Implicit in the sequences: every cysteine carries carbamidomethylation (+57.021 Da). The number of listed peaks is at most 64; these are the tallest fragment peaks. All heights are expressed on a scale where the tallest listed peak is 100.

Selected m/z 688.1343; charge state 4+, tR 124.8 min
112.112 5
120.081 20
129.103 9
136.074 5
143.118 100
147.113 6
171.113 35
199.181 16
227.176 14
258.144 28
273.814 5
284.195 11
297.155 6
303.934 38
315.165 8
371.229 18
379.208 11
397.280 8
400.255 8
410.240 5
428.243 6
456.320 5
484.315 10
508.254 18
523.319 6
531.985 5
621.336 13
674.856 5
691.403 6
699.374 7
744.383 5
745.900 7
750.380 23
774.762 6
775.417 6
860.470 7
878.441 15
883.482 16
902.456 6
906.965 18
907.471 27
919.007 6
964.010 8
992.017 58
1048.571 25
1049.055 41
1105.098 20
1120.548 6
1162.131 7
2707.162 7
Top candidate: GLSGLLLIGLGGAHKLEELQELEFGR [99%]
PTMs: none
Calculated monoisotopic mass: 2748.5174 Da
Residues the ladder does not order: G1-L2, G9-L10, G11-H14, K15-E17, E18-L19, F24-R26
Assignments: 379.208 (y(3)+), 508.254 (y(4)+), 621.336 (y(5)+), 750.380 (y(6)+), 878.441 (y(7)+), 1120.548 (y(9)+), 745.900 (y(12)++), 906.965 (y(16)++), 992.017 (y(18)++), 1048.571 (y(19)++), 699.374 (y(19)+++), 1105.098 (y(20)++), 774.762 (y(21)+++), 860.470 (y(24)+++), 171.113 (b(2)+), 258.144 (b(3)+), 315.165 (b(4)+), 428.243 (b(5)+), 297.155 (b(4)-H2O+), 410.240 (b(5)-H2O+), 523.319 (b(6)-H2O+), 143.118 (a(2)+), 400.255 (a(5)+), 199.181 (int. LL-CO), 227.176 (int. LL), 284.195 (int. GLL), 371.229 (int. KLE), 397.280 (int. GLLL), 120.081 (imm(F)), 907.471 (y(16)++ M+1)

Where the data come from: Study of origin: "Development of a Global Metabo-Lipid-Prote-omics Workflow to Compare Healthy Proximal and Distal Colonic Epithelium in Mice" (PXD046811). The biological source of the sample is Mus musculus. Proximal and distal colonic epithelium of healthy wild-type mice were compared using a combined metabolomics, lipidomics and proteomics workflow. Each colon region was sampled from four mice in three biopsies each. The proteomics data are label-free. MTBE/MeOH/NH4Cl extraction; protein pellet lysed in urea, reduced, alkylated, trypsin digested, C18 desalted; nanoLC Q Exactive HF-X, DDA, positive mode. Sample conditions: genotype: wild type; health: healthy. Digestion enzyme: trypsin. The measurements used Q Exactive HF-X as the mass spectrometer and HCD for fragmentation.